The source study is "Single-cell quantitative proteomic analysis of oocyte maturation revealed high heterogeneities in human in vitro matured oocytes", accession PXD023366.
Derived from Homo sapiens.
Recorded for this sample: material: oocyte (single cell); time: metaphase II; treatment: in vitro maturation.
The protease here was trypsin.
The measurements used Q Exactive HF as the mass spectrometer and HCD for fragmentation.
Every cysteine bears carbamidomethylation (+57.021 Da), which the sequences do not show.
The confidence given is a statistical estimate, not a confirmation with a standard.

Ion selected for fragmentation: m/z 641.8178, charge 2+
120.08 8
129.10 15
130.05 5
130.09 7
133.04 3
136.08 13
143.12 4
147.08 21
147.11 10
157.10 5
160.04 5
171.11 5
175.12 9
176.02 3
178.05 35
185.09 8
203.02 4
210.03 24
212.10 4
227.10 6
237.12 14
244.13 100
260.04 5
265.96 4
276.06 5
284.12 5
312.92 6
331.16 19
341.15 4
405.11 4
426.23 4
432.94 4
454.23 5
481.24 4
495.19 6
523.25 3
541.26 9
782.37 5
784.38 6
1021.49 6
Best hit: VASGPSPGEGISPQ
Posterior probability: 0.90
Mods: none
Molecular formula: C54H87N15O21
Precursor mass error: +0.7 ppm
Backbone bonds with an ion: 6 of 13
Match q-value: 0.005
Protein match: Major vault protein (MVP, Q14764)
Location: 862-875
Taxon: Homo sapiens
Precursor neutral mass: 1281.621 Da
Termini: one end was not made by the enzyme
Labelled peaks: 244.13 -> y2 | 147.08 -> y1 | 331.16 -> y3 | 541.26 -> PGEGIS internal | 185.09 -> PS internal | 784.38 -> y8 | 227.10 -> y2-NH3 | 1021.49 -> b12-H2O | 454.23 -> PGEGI internal | 157.10 -> PS-CO internal | 782.37 -> b9 | 284.12 -> PGE internal | 130.05 -> y1-NH3 | 171.11 -> b2 | 143.12 -> a2 | 426.23 -> y4-H2O | 481.24 -> b6-H2O | 341.15 -> PGEG internal